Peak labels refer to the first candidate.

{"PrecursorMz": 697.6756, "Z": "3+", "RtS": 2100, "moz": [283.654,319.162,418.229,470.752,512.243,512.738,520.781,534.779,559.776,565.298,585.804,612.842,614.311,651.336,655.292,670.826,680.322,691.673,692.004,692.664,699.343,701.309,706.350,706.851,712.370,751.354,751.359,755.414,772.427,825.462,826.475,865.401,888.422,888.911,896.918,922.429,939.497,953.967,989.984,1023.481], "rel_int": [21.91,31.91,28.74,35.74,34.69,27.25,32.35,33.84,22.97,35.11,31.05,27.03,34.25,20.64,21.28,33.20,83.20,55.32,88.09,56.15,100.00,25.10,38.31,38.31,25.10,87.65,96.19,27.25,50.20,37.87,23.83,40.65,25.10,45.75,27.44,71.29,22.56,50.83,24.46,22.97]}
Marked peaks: 751.359 is y7 | 692.004 is precursor-NH3^3 | 680.322 is y6 | 922.429 is y9 | 691.673 is precursor-H2O^3 | 865.401 is y8 | 706.350 is b13^2 | 706.851 is b13^2 M+1 | 825.462 is b7 | 565.298 is y5 | 512.243 is y10^2 | 534.779 is b9^2 | 670.826 is b12^2 | 319.162 is y3 | 418.229 is y4 | 896.918 is y16^2 | 712.370 is b6 | 888.422 is y16-NH3^2 | 1023.481 is y10 | 939.497 is b8
Potential peptides:
#1 NAILHYINETGNADFVDGK | confident, 99%
Theoretical neutral mass: 2090.0069 Da | Error: -0.9 ppm | Explained intensity: 53% | Backbone bonds with an ion: 12 of 18 | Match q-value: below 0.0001 | Neutral mass: 2090.005 Da

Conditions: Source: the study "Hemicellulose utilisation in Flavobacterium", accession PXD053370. The sample under study is from Flavobacterium sp. F52. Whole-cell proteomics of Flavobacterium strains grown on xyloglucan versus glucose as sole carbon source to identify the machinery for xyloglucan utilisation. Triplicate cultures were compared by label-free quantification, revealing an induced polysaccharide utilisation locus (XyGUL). The sample: material: whole cells; medium: minimal A medium with glucose. The digesting enzyme was trypsin. The instrument in this experiment was Orbitrap Fusion.